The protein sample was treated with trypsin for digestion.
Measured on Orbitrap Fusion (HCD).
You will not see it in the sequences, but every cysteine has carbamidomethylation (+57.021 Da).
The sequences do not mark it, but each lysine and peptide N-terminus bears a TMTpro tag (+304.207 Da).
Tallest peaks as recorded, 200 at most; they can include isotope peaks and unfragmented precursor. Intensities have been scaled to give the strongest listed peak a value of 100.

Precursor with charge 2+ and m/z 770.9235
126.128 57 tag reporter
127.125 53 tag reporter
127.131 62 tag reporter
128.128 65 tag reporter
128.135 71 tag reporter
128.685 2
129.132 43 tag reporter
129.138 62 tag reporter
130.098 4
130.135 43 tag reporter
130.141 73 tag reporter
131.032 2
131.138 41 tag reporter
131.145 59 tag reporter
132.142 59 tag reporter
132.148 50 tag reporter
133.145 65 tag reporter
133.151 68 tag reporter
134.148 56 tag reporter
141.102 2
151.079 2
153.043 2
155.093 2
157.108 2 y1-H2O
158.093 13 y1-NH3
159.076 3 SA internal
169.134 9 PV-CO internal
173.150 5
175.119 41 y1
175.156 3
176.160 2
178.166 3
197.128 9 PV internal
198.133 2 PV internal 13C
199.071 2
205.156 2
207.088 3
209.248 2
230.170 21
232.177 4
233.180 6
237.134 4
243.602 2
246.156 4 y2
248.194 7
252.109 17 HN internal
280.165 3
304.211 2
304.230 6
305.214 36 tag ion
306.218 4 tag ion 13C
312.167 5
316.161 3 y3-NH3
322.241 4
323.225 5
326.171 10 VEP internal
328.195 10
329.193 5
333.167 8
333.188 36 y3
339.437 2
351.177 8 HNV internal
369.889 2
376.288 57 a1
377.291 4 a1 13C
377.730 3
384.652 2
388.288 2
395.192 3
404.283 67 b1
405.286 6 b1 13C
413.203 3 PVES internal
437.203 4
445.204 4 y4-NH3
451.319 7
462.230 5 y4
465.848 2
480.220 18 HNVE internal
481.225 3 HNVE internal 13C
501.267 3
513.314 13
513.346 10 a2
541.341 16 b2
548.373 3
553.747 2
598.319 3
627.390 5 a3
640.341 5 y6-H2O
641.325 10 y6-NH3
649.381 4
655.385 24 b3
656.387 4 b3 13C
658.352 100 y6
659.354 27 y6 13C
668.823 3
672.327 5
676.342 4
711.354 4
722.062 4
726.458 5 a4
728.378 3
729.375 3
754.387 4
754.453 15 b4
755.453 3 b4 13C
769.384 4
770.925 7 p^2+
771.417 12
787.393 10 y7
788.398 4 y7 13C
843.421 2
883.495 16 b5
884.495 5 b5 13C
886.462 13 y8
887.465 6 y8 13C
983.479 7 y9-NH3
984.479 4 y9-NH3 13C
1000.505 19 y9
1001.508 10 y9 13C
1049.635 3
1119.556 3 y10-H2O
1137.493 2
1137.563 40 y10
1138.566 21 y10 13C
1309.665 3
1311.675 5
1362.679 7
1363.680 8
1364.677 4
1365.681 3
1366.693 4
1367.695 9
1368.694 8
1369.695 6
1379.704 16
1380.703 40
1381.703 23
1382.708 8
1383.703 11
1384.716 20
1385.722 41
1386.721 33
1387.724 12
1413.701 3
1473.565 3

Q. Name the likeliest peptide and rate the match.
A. VHNVEPVESAR (very strong)

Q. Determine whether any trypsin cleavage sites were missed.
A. There are none.

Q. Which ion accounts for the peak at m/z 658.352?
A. The signal at m/z 658.352 corresponds to y6, namely the last 6 residues (PVESAR), charge 1+.